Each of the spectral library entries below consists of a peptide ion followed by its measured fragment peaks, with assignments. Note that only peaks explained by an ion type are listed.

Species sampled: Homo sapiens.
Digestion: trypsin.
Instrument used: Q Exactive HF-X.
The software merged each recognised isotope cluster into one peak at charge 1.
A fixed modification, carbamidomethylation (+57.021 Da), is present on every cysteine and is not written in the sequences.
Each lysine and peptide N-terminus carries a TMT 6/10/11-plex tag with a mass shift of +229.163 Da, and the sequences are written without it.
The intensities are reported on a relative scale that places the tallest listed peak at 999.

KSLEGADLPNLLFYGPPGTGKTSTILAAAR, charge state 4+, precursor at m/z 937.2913
120.08 68 Imm-F
136.08 44 Imm-Y
155.08 23 internal-GP
175.12 79 y1+
184.11 19 internal-PN-CO
212.10 155 internal-PN
230.17 154 cleaved tag
317.19 15 y3+
325.19 138 internal-LPN
388.23 23 y4+
438.27 27 internal-LPNL
501.32 17 y5+
587.43 18 b1+
674.46 25 b2+
759.55 18 a3+
787.55 16 b3+
903.53 24 y9+
916.59 71 b4+
973.61 41 b5+
1016.65 28 a6+
1044.65 45 b6+
1141.67 23 b7-H2O+
1159.68 999 b7+
1244.77 42 a8+
1272.76 475 b8+
1317.81 39 y11+
1369.81 67 b9+
1418.85 21 y12+
1455.86 45 a10+
1465.85 24 b10-H2O+
1475.88 44 y13+
1483.86 440 b10+
1568.95 72 a11+
1572.93 203 y14+
1596.94 225 b11+
1652.96 24 y15-NH3+
1669.99 429 y15+
1693.00 21 b12-NH3+
1710.02 79 b12+
1727.01 393 y16+
1857.10 19 b13+
1890.07 243 y17+
2037.14 236 y18+
2150.22 95 y19+
2263.31 22 y20+
Confidence: 0.99

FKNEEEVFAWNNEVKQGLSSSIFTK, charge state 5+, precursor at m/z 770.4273
102.06 57 Imm-E
120.08 563 Imm-F
159.09 390 Imm-W
173.13 60 internal-LS-CO
201.12 49 internal-LS
226.08 41 internal-NE-H2O
229.09 37 internal-NN
230.17 572 cleaved tag
244.09 63 internal-NE
301.13 41 internal-WN
376.28 591 y1+
477.32 632 y2+
606.38 110 y3-H2O+
624.39 756 y3+
737.48 93 y4+
824.51 57 y5+
977.58 79 b4+
1106.63 141 b5+
1207.68 83 a6+
1235.67 675 b6+
1306.74 109 a7+
1334.74 825 b7+
1453.81 94 a8+
1481.81 766 b8+
1552.85 999 b9+
1654.00 70 y11+
1738.92 98 b10+
1753.07 51 y12+
1852.97 122 b11+
2096.05 49 b13+
2552.38 77 b15+
2737.46 61 b17+
Confidence: 0.99

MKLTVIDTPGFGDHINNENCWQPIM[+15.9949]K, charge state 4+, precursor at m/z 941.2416
101.07 63 Imm-Q
110.07 487 Imm-H
120.08 67 Imm-F
133.04 40 Imm-C(cam)
155.08 40 internal-PG
159.09 225 Imm-W
183.15 98 internal-PI-CO
211.14 46 internal-PI
230.17 393 cleaved tag
376.28 249 y1+
459.31 289 y2-CH4SO+
474.20 118 internal-PGFGD
523.31 133 y2+
572.40 63 y3-CH4SO+
611.26 49 internal-PGFGDH
636.40 76 y3+
669.45 880 y4-CH4SO+
718.47 84 b2+
733.45 474 y4+
797.51 52 y5-CH4SO+
803.56 49 a3+
831.55 98 b3+
904.61 44 a4+
932.60 351 b4+
1003.68 122 a5+
1031.67 366 b5+
1144.76 200 b6+
1259.78 999 b7+
1332.84 52 a8+
1342.82 55 b8-H2O+
1360.83 383 b8+
1514.90 177 b10+
1633.98 36 a11+
1661.98 42 b11+
1719.00 40 b12+
1834.03 349 b13+
1943.09 232 a14+
1971.09 313 b14+
2056.17 38 a15+
2084.17 92 b15+
2198.21 118 b16+
2312.25 84 b17+
2423.28 40 b18-H2O+
2441.30 110 b18+
2555.34 111 b19+
2687.38 40 a20+
2715.37 48 b20+
Confidence: 0.99

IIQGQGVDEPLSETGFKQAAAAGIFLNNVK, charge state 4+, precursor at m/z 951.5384
101.07 54 Imm-Q
102.06 52 Imm-E
120.08 400 Imm-F
157.10 46 internal-GV
183.15 164 internal-PL-CO
186.09 57 internal-QG
211.14 109 internal-PL
217.08 49 internal-SE
228.14 48 internal-LN
229.09 61 internal-NN
230.17 716 cleaved tag
233.17 126 internal-IF-CO
245.08 146 internal-DE
261.16 79 internal-IF
272.13 74 internal-GVD
280.17 112 internal-PLS-H2O
298.18 86 internal-PLS
315.26 100 a1+
342.13 71 internal-DEP
342.18 53 internal-LNN
343.26 250 b1+
376.28 999 y1+
456.34 287 b2+
475.35 369 y2+
584.40 328 b3+
589.39 298 y3+
641.42 153 b4+
686.41 128 y4-NH3+
703.43 562 y4+
741.48 57 a5+
769.48 332 b5+
799.49 67 y5-NH3+
816.52 266 y5+
826.50 599 b6+
897.58 70 a7+
925.57 348 b7+
946.56 89 y6-NH3+
963.59 272 y6+
1022.59 58 b8-H2O+
1040.60 360 b8+
1133.70 74 y8+
1141.65 60 a9+
1169.64 706 b9+
1379.78 68 b11+
2258.25 111 b17+
2386.31 107 b18+
2424.37 48 y19+
2457.35 127 b19+
2528.38 126 b20+
2599.42 111 b21+
2670.46 106 b22+
2727.48 284 b23+
Confidence: 0.99